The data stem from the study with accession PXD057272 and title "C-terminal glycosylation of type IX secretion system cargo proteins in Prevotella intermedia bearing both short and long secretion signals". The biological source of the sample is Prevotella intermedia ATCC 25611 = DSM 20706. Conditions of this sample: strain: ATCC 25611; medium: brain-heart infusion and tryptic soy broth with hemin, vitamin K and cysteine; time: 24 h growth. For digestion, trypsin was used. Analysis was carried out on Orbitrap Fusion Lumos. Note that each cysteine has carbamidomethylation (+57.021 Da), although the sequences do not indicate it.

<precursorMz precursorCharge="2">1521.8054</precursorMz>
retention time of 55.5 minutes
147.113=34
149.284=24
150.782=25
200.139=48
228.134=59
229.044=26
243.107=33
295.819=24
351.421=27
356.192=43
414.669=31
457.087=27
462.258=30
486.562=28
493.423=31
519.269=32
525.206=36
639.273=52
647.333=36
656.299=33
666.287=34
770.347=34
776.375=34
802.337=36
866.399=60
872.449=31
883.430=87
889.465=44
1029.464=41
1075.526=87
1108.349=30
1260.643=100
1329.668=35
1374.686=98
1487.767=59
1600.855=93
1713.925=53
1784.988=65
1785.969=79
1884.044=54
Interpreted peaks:
mz,ion
147.113,y1 +K
228.134,b2 +NI
356.192,b3 +Q
656.299,b6 +NAD
770.347,b7 +N
883.430,b8 +L
639.273,b6-NH3
866.399,b8-NH3
1029.464,b9-NH3
200.139,a2
Proposed sequence: NIQNADNLYLIALLINSKGEIENAAEAK - highly likely, 90%
PTMs: none; Precursor mass error: -2.3 ppm; Explained intensity: 27%; Bonds covered: 6 of 27; Precursor neutral mass: 3041.596 Da; Stretches of unproven order: N1-I2, N4-D6, Y9-A27